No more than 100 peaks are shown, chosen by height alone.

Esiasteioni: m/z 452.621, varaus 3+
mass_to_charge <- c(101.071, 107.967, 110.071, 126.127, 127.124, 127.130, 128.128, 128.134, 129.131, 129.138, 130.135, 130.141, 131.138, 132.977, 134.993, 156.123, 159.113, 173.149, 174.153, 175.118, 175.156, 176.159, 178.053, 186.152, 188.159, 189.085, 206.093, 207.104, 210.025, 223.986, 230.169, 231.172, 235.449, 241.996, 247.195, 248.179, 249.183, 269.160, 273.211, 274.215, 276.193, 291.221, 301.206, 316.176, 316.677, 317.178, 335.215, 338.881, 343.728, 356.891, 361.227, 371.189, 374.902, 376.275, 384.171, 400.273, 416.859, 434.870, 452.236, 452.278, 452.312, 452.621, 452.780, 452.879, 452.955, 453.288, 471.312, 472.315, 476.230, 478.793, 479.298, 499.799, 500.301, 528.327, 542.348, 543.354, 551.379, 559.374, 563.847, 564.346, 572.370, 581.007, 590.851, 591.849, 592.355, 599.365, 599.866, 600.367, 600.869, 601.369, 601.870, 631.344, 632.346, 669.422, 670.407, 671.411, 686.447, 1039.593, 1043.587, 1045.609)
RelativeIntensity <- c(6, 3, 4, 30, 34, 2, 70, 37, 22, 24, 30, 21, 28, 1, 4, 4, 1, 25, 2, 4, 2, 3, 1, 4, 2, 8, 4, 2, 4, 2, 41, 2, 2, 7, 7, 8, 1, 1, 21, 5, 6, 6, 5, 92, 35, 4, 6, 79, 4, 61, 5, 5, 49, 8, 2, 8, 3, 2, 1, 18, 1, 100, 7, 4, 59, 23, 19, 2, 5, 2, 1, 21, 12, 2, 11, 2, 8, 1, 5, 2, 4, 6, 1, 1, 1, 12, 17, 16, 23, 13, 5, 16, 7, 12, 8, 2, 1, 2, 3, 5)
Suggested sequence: [TMT6plex]-AVAAQPGRK[TMT6plex] - firm, 99%
Elemental formula: C54[13C]8H108N16[15N]2O15
Monoisotopic mass: 1354.8451 Da
Matched intensity: 49%
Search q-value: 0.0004
Order not fixed by the main ion series: P6-R8
Fragment annotation: immonium Q 101.071; reporter 126.127; reporter 127.124; reporter 127.130; reporter 128.128; reporter 128.134; reporter 129.131; reporter 129.138; reporter 130.135; reporter 130.141; reporter 131.138; cleaved tag 230.169; cleaved tag isotope 231.172; a1+ 273.211; a1+ isotope 274.215; b1+ 301.206; y4-NH3++ 335.215; y4++ 343.728; y1+ 376.275; b2+ 400.273; prec+++ 452.621; prec+++ isotope 452.955; prec+++ 2nd isotope 453.288; b3+ 471.312; b3+ isotope 472.315; y7++ 478.793; y7++ isotope 479.298; y8++ 528.327; b4+ 542.348; b4+ isotope 543.354; y3-NH3+ 572.370; y4-NH3+ 669.422; b5+ 670.407; b5+ isotope 671.411; y4+ 686.447

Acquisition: The material is from Mus musculus. Recorded for this sample: material: CD4+ T cell blasts; extract: streptavidin affinity purification; mixed: p110δ-AviTag vs control pull-down, unstimulated vs TCR-stimulated. Proteins were proteolysed with trypsin. MS instrument: Q Exactive Plus | fragmentation: HCD.